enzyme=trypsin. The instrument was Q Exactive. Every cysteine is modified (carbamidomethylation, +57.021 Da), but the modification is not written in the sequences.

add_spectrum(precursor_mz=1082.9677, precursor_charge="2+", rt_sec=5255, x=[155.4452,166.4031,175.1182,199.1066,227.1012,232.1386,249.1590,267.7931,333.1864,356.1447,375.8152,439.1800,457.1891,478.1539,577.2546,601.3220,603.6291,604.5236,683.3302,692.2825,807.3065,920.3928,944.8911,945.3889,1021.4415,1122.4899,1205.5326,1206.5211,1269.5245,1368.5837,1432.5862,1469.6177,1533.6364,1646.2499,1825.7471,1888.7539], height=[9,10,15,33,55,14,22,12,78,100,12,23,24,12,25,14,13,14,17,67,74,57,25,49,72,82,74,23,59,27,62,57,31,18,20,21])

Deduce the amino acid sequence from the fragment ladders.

The neutral mass of the precursor (m/z 1082.9677, 2+) is 2163.921 Da.

y series, C-terminal residue first, counted from water plus a proton (19.018):
y1 175.1182: +156.1004 = R
y2 232.1386: +57.0204 = G
y3 333.1864: +101.0478 = T
y5 577.2546: +244.0682 = a gap that fits D + E, or M(+15.99) + P (order open)
y6 692.2825: +115.0279 = D
y7 807.3065: +115.0240 = D
y8 920.3928: +113.0863 = L/I
y9 1021.4415: +101.0487 = T
y10 1122.4899: +101.0484 = T
y11 1269.5245: +147.0346 = M(+15.99)
y12 1432.5862: +163.0617 = Y
y13 1533.6364: +101.0502 = T
Interval from the last y ion to the full peptide (MH+): 631.29 = a gap, left open

That gives (631.29 Da)TYM(ox)TTLDD(244.0682 Da)TGR; these steps do not settle the rest. L stands for leucine or isoleucine, which have the same mass.

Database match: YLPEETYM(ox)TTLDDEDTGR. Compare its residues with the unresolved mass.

- YLPEE: calculated 631.285, observed 631.29
- ED: calculated 244.070, observed 244.0682
Whole peptide: calculated 2163.915 Da, measured 2163.921.

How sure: 99%
Identified fragments:
| m/z | ion |
|---|---|
| 175.12 | y1 |
| 232.14 | y2 |
| 333.19 | y3 |
| 577.25 | y5 |
| 692.28 | y6 |
| 807.31 | y7 |
| 920.39 | y8 |
| 1021.44 | y9 |
| 1122.49 | y10 |
| 1269.52 | y11 |
| 1432.59 | y12 |
| 1533.64 | y13 |
| 1888.75 | y16 |
| 944.89 | y16^2 |
| 1205.53 | y11-CH4SO |
| 1368.58 | y12-CH4SO |
| 249.16 | a2 |
| 199.11 | int. PE-CO |
| 227.10 | int. PE |
| 356.14 | int. PEE |
| 457.19 | int. PEET |
| 945.39 | y16^2 13C |